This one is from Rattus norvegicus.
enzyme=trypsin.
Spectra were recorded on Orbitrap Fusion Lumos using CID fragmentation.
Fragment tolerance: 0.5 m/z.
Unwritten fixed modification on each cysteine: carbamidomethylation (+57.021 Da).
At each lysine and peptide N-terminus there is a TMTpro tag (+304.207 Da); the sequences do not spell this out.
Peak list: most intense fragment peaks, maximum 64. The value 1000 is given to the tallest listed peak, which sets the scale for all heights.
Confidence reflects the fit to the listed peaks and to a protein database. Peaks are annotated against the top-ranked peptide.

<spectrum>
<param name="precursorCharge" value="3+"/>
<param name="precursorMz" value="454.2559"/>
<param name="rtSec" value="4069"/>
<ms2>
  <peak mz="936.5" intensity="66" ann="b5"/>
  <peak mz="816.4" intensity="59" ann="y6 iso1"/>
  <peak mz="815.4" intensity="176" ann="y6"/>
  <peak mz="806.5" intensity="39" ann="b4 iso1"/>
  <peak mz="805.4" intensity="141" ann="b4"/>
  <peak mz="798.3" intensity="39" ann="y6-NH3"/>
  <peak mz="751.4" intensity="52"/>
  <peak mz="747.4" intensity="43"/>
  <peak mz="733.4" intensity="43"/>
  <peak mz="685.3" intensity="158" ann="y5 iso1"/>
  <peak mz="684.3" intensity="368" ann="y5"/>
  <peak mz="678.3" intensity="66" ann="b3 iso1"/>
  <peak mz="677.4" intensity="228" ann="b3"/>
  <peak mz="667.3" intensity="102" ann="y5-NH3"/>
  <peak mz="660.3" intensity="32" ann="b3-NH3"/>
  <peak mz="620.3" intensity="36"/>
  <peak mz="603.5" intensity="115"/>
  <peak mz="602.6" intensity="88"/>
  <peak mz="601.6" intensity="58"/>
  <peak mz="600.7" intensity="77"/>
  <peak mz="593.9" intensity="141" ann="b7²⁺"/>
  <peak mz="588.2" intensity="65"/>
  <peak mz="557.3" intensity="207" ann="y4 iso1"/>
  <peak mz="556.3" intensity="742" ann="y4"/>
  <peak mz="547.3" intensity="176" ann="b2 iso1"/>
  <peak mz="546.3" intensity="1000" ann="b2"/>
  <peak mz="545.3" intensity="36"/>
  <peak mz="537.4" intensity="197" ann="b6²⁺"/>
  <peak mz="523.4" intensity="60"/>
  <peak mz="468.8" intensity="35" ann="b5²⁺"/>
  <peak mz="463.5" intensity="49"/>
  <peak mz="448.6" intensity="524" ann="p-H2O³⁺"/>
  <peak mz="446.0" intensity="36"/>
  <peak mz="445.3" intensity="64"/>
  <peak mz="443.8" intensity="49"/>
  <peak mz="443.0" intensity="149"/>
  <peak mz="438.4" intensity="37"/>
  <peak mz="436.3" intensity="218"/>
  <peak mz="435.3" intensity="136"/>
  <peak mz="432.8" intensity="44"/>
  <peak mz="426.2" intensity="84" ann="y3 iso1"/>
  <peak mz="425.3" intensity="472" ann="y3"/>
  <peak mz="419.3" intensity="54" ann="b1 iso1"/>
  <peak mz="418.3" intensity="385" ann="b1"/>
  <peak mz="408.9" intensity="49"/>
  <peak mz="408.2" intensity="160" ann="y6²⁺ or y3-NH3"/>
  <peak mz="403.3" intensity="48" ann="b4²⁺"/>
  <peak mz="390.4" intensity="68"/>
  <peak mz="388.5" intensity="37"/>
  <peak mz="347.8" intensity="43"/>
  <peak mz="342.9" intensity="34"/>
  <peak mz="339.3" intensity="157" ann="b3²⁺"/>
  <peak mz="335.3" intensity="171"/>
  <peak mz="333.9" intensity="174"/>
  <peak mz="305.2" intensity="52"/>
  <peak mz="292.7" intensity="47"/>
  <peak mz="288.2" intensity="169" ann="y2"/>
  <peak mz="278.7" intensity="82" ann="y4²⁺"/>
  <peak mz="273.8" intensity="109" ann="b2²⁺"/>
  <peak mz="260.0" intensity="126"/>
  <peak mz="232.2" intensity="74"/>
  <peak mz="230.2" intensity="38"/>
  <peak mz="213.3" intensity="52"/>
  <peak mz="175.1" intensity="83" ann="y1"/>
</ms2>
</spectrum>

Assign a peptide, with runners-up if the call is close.
LQMQMHLR (prob. 99%)

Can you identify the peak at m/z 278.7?
m/z 278.7 is identified as y4²⁺, representing the last 4 residues (MHLR), charge 2+.

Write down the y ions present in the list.
y1, y2, y3, y4, y5 and y6.

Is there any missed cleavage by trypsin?
No site was missed.

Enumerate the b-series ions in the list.
b1, b2, b3, b4, b5, b6 and b7.